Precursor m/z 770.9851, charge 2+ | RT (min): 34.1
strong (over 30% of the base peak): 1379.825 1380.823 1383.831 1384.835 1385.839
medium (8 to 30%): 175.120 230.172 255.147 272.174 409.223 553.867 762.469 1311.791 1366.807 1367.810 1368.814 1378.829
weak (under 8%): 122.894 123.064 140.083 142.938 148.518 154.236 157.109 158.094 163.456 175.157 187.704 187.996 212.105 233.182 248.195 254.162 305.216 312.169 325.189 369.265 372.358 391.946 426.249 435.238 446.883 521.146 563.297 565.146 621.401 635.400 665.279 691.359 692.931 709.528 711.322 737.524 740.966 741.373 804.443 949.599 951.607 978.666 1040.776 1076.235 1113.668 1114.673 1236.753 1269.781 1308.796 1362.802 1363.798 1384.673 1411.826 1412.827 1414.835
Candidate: [TMTpro]-K[TMTpro]LQQYPR [0.99]
Modified residues: a TMTpro tag on the N-terminus and a TMTpro tag on K1
Calculated mass: 1539.9382 Da
Backbone bonds with an ion: 6 of 6
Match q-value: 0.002
From protein: Dynamin-1 (Dnm1, P39053)
Residues the ladder does not order: none
Annotation: 175.120 = y1 | 553.867 = b4^2+ | 255.147 = y2-NH3 | 272.174 = y2 | 762.469 = prec-NH3^2+ | 737.524 = b1 | 635.400 = b5^2+ | 158.094 = y1-NH3 | 804.443 = y6 | 563.297 = y4 | 305.216 = cleaved tag | 435.238 = y3 | 1269.781 = b5 | 978.666 = b3 | 709.528 = a1 | 157.109 = y1-H2O | 691.359 = y5 | 254.162 = y2-H2O

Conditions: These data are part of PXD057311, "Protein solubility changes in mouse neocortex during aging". Sample origin: Mus musculus. Neocortex tissue fractions run on short gels, in-gel trypsin digestion, TMT 18-plex labelling, pooling, basic pH reverse phase fractionation, nano C18 LC-MS/MS (90 min gradient) in data-dependent HCD mode on an Orbitrap. Sample conditions: run type: fraction series; material: neocortex; fraction: basic pH fraction 20. Proteolysis was carried out with trypsin. How were the spectra acquired? On Orbitrap Exploris 480, using HCD.